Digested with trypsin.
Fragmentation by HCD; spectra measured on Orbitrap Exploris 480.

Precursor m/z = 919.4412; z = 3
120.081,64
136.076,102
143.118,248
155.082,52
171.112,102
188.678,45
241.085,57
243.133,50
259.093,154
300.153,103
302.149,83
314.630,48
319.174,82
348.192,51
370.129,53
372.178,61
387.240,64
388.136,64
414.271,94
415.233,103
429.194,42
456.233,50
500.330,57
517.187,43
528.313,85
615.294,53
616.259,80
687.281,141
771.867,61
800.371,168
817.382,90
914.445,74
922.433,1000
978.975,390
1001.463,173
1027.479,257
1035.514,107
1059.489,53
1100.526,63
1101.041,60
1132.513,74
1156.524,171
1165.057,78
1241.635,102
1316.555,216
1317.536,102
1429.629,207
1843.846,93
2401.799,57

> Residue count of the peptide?
The peptide is 24 residues long.

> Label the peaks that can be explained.
m/z 120.08: imm. F
m/z 143.12: a2
m/z 155.08: internal-PG
m/z 171.11: b2
m/z 243.13: internal-IE
m/z 259.09: internal-EE
m/z 300.15: b3
m/z 302.15: y3-NH3
m/z 319.17: y3
m/z 372.18: internal-IEE
m/z 388.14: internal-EEE
m/z 415.23: internal-LPGF
m/z 429.19: b4
m/z 456.23: y4
m/z 616.26: y5
m/z 687.28: b6
m/z 771.87: y13++
m/z 800.37: b7
m/z 922.43: y16++
m/z 978.98: y17++
m/z 1027.48: y9
m/z 1035.51: y18++
m/z 1156.52: y10
m/z 1316.56: y11
m/z 1429.63: y12
m/z 1843.85: y16

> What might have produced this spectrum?
GIEEEEILPGFILC[Carbamidomethyl]EPSNLC[Carbamidomethyl]HSGR
Probability: 99%

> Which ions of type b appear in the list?
b2, b3, b4, b6 and b7.

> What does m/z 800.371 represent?
It is b7 at m/z 800.371: the first 7 residues (GIEEEEI), charge 1+.

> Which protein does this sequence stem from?
Eukaryotic peptide chain release factor GTP-binding subunit ERF3B (Gspt2, Q149F3), residues 501 to 524.